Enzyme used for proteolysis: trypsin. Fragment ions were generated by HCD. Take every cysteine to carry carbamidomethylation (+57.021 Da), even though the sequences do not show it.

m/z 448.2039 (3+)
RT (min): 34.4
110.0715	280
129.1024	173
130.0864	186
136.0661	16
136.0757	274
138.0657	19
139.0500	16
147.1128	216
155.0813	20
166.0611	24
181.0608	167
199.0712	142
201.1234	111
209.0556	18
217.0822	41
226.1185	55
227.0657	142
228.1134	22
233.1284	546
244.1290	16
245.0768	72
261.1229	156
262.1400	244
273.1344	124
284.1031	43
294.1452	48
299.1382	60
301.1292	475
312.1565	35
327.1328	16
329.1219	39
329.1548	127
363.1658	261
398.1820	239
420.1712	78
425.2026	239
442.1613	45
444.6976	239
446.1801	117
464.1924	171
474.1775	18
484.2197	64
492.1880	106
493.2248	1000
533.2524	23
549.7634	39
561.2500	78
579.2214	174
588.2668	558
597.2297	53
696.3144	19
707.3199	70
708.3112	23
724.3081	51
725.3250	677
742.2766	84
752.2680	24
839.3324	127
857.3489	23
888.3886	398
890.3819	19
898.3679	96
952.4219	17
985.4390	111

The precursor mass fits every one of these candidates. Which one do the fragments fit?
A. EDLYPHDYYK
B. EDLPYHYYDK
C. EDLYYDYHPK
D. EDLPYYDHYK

It's B: EDLPYHYYDK. b and y ions matched to peaks: 8 for A, 12 for B, 5 for C and 9 for D.

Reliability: 99%
Fragment ions: 493.2248 is y7²⁺; 725.3250 is y5; 588.2668 is y4; 233.1284 is internal-PY-CO; 301.1292 is internal-YH; 888.3886 is y6; 110.0715 is Imm-H; 136.0757 is Imm-Y; 363.1658 is y5²⁺; 262.1400 is y2; 444.6976 is y6²⁺; 425.2026 is y3; 398.1820 is internal-PYH; 147.1128 is y1; 130.0864 is y1-NH3; 579.2214 is internal-HYYD; 129.1024 is y1-H2O; 464.1924 is internal-YHY; 261.1229 is internal-PY; 227.0657 is b2-H2O; 329.1548 is y7³⁺; 839.3324 is internal-PYHYYD; 273.1344 is internal-YH-CO; 985.4390 is y7; 245.0768 is b2; 707.3199 is y5-H2O; 484.2197 is y7-H2O²⁺; 299.1382 is internal-YY-CO; 724.3081 is internal-PYHYY; 442.1613 is internal-YYD; 217.0822 is a2; 549.7634 is y8²⁺; 244.1290 is y2-H2O; 327.1328 is internal-YY